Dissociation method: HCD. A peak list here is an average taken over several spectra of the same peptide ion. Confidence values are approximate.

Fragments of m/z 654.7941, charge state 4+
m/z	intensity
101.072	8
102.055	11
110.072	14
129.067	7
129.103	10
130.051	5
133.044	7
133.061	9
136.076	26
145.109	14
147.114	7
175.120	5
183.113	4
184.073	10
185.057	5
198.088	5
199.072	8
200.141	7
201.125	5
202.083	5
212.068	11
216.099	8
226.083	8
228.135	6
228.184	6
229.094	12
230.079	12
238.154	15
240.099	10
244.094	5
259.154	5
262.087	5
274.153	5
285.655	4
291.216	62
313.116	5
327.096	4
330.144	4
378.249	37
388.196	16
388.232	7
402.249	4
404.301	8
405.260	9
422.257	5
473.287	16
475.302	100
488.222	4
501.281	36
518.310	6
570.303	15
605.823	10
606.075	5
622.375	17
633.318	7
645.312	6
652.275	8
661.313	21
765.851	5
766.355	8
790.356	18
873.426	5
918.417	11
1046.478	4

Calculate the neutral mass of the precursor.
The m/z less the proton mass (1.00728), all multiplied by 4, is 2615.147 Da.

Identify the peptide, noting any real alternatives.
{"(itraq4)-ENLC(cam)EQQNNDETNNM(ox)FPSK(itraq4)": "very strong"}

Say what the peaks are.
101.07 immonium Q
102.06 immonium E
133.04 immonium C(cam)
145.11 intact tag
198.09 TN-H2O internal
200.14 NL-CO internal
202.08 ND-CO internal
216.10 TN internal
228.14 NL internal
229.09 NN internal
230.08 ND internal
238.15 y3++
262.09 NM(ox) internal
274.15 b1
291.22 y1
330.14 TNN internal
378.25 y2
388.20 b2
473.29 a3
475.30 y3
501.28 b3
622.38 y4
633.32 a4
661.31 b4
790.36 b5
918.42 b6
1046.48 b7

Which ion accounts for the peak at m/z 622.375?
m/z: 622.375 | Ion: y4 | Description: the last 4 residues (FPSK), charge 1+

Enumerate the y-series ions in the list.
y1, y2, y3 and y4.

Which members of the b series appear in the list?
b1, b2, b3, b4, b5, b6 and b7.